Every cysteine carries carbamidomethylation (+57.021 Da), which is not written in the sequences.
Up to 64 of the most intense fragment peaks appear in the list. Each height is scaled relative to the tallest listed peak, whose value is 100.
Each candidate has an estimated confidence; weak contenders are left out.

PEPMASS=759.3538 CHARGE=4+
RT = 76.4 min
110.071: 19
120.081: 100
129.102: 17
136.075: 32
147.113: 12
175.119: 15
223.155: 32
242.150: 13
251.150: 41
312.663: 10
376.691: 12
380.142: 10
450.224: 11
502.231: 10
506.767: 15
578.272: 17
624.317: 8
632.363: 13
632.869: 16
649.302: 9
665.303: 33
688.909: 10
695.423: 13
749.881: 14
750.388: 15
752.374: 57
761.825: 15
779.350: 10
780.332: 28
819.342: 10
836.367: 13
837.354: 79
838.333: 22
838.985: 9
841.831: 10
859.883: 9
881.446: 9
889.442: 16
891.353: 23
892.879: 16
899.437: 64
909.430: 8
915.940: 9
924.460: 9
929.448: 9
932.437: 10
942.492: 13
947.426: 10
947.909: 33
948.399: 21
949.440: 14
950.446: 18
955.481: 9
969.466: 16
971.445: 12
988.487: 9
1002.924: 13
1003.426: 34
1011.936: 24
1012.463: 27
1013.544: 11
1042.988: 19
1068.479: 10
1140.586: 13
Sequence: HIPFEQFIQLVCHAGCM[Oxidation]IGN[Deamidated]SSCGVR (0.95)
Modifications: oxidation on M17 and deamidation on N20; Mass error: +4.7 ppm; Matched intensity: 68%; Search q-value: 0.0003
Ions assigned: 110.071 immonium H | 120.081 immonium F | 175.119 y1 | 223.155 a2 | 242.150 internal IQ | 251.150 b2 | 312.663 b5++ | 376.691 b6++ | 450.224 b7++ | 502.231 internal PFEQ | 506.767 b8++ | 578.272 y5 | 624.317 b5 | 649.302 internal PFEQF | 665.303 y6 | 752.374 b6 | 761.825 y14++ | 780.332 y7 | 819.342 y8-H2O | 837.354 y8 | 841.831 y15++ | 889.442 b15++ | 891.353 y16++ | 899.437 b7 | 932.437 y9-H2O | 947.909 y17++ | 950.446 y9 | 969.466 b16++ | 1002.924 y18-H2O++ | 1003.426 y18-NH3++ | 1011.936 y18++ | 1042.988 b17++ | 1068.479 y19++ | 1140.586 b9

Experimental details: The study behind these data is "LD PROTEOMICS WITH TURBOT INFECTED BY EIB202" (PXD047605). Sample source (organism): Scophthalmus maximus. Experimental condition: material: liver lipid droplets; time: 48 hours post-injection; treatment: PBS injection (control). Protease: trypsin. These are HCD spectra acquired on Q Exactive HF.